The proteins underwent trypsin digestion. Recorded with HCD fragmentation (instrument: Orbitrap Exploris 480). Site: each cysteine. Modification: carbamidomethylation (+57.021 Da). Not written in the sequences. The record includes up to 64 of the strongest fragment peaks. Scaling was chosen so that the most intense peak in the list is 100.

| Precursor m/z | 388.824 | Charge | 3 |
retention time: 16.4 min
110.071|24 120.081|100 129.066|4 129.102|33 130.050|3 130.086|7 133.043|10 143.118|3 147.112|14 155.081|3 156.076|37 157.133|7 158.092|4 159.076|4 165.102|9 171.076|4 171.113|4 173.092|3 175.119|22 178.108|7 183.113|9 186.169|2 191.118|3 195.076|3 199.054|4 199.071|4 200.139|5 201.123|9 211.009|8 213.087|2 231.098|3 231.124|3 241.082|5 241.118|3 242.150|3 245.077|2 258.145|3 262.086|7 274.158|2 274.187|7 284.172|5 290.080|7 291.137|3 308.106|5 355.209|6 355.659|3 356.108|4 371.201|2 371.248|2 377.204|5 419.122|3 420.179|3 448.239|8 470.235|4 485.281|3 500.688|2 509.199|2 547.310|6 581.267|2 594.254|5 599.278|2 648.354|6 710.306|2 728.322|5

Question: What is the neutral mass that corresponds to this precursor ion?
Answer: 1163.450 Da, found by subtracting 1.00728 from the m/z and multiplying the difference by 3.

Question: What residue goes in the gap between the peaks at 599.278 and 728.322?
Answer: The residue matching the gap of 129.044 is glutamate (E), residue mass 129.043.

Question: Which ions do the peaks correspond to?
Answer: 156.076 (y1 +H); 284.172 (y2 +K); 355.209 (y3 +A); 178.108 (y3^2); 470.235 (y4 +D); 599.278 (y5 +E); 728.322 (y6 +E); 509.199 (y8^2 +CE); 308.106 (b2 +FC); 581.267 (y5-18); 291.137 (y5-18^2); 710.306 (y6-18); 355.659 (y6-18^2); 420.179 (y7-18^2); 500.688 (y8-17^2); 200.139 (internal-AK); 245.077 (internal-ED); 262.086 (internal-CE-28); 290.080 (internal-CE); 419.122 (internal-CEE); 110.071 (imm H); 120.081 (imm F); 133.043 (imm C(cam))

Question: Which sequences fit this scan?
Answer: FCEEEDAKH - 99%